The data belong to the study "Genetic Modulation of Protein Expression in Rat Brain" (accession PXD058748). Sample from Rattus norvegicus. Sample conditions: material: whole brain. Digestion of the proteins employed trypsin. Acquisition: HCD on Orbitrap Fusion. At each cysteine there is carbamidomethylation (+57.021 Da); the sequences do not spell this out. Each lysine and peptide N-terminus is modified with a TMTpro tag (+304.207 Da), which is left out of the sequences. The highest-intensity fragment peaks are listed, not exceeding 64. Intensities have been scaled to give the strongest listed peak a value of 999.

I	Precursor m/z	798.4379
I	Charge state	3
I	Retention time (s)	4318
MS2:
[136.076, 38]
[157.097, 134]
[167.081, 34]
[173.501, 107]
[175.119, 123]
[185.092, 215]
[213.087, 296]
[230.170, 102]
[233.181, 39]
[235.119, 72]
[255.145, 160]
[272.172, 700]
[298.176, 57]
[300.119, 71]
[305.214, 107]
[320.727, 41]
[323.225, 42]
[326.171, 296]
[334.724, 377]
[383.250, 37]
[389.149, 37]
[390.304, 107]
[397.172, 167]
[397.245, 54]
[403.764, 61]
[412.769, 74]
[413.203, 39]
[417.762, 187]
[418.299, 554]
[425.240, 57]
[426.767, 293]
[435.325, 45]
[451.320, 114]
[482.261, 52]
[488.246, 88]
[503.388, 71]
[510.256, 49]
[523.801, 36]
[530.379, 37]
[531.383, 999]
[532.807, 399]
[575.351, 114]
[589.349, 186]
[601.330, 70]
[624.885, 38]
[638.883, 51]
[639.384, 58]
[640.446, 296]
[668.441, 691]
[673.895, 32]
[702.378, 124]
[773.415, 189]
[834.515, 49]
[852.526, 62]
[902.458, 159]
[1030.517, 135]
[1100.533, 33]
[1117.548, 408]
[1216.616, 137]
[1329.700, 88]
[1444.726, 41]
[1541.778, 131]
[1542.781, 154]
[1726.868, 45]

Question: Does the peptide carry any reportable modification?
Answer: No modification to report.

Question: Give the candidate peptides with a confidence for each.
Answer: {"LLHPSPDLVSQEATLSEPR": "confident, 99%"}

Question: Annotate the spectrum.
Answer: 531.38 -> b2+; 272.17 -> y2+; 668.44 -> b3+; 418.30 -> b1+; 1117.55 -> y10+; 532.81 -> b7++; 334.72 -> b3++; 326.17 -> internal-PDL; 213.09 -> internal-PD; 640.45 -> a3+; 426.77 -> b5++; 185.09 -> internal-PS; 773.42 -> y7+; 417.76 -> b5-H2O++; 589.35 -> b8++; 397.17 -> internal-PSPD; 255.15 -> y2-NH3+; 902.46 -> y8+; 1542.78 -> y14+ isotope; 1216.62 -> y11+; 1030.52 -> y9+; 157.10 -> internal-PS-CO; 1541.78 -> y14+; 702.38 -> y6+; 175.12 -> y1+; 390.30 -> a1+; 305.21 -> tag ion; 488.25 -> y4+; 1329.70 -> y12+; 235.12 -> internal-HP; 300.12 -> internal-SPD; 503.39 -> a2+; 601.33 -> y5+; 852.53 -> b5+; 639.38 -> b9++ isotope; 425.24 -> internal-PDLV; 638.88 -> b9++; 510.26 -> internal-PSPDL; 834.52 -> b5-H2O+; 1444.73 -> y13+; 413.20 -> internal-SPDL; 383.25 -> b4++; 523.80 -> b7-H2O++; 167.08 -> internal-PS-H2O